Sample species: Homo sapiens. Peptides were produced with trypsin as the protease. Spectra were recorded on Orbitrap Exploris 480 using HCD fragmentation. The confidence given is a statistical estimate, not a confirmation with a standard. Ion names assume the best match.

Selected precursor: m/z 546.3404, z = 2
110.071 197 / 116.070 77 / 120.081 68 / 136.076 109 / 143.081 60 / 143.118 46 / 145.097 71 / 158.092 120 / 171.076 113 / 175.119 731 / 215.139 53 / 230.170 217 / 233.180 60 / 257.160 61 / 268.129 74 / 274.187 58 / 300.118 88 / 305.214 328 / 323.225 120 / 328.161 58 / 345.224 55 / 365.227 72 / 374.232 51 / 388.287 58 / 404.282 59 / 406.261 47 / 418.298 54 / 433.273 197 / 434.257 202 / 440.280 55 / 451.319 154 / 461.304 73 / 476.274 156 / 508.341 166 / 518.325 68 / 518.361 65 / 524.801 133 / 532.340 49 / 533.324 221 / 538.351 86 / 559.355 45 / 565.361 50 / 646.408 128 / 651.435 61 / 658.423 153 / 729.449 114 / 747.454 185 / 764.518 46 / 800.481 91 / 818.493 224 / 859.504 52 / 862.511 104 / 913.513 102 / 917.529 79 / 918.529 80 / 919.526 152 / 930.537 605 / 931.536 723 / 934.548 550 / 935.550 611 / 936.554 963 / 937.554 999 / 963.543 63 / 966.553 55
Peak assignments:
175.119 y1
305.214 tag ion
818.493 b5
533.324 b2
434.257 b1
747.454 b4
658.423 y6
646.408 b3
158.092 y1-NH3
729.449 b4-H2O
800.481 b5-H2O
257.160 y2-NH3
274.187 y2
345.224 y3
406.261 a1
559.355 y5
Putative peptide: [+304.2071]-EVITAVR 99%
Chemical formula: C42[13C]7H87N11[15N]2O14 | Theoretical neutral mass: 1090.6671 Da | Precursor mass error: -0.8 ppm | Bond coverage: 6 of 6 | Residues the ladder does not order: none